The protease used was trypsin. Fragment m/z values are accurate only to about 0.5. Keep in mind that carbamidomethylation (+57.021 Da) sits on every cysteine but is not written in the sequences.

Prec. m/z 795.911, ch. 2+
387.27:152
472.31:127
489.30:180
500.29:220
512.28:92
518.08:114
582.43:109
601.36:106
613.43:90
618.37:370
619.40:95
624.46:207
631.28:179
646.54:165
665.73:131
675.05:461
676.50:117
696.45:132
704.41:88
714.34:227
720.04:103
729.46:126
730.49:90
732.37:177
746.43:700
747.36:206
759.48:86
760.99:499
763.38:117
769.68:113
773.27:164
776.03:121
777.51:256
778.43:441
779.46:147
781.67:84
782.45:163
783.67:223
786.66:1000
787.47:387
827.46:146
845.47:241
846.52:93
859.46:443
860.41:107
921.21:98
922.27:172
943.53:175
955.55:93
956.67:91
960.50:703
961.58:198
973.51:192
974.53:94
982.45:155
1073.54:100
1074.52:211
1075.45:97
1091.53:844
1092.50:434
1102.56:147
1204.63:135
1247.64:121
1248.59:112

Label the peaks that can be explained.
y4 (489.30), y5 (618.37), y6 (746.43), y7 (859.46), y8 (960.50), y9 (1091.53), y10 (1204.63), b4 (387.27), b5 (500.29), b6 (631.28), b7 (732.37), b8 (845.47), b9 (973.51), b10 (1102.56), y8-NH3 (943.53), y9-H2O (1073.54), b7-H2O (714.34), b8-H2O (827.46), b9-H2O (955.55), a7 (704.41), a5 or y4-NH3 (472.31), y9-NH3 or a10 (1074.52), p-H2O^2+ (786.66), y5 M+1 (619.40), y6 M+1 (747.36), b8 M+1 (846.52), y7 M+1 (860.41), y8 M+1 (961.58), b9 M+1 (974.53), y9 M+1 (1092.50)

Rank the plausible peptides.
ISDAIMTLQENSLR
Match confidence: high

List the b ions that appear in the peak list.
b4, b5, b6, b7, b8, b9 and b10.